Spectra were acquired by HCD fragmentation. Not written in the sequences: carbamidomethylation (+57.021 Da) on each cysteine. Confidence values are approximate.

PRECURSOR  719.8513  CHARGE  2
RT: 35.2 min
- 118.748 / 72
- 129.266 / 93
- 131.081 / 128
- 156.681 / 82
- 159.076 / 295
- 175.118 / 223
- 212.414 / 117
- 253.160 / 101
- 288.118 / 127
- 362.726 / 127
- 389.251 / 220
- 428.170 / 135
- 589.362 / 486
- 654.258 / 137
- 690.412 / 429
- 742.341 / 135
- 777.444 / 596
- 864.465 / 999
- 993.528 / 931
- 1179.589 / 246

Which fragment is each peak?
175.12 (y1); 389.25 (y3); 589.36 (y5); 690.41 (y6); 777.44 (y7); 864.47 (y8); 993.53 (y9); 1179.59 (y11); 159.08 (b2); 428.17 (b5-H2O); 131.08 (a2); 288.12 (int(TGE))

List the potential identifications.
* SATGEESSTSLTIR: 99%

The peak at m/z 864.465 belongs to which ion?
m/z 864.465: y8, the last 8 residues (SSTSLTIR), charge 1+.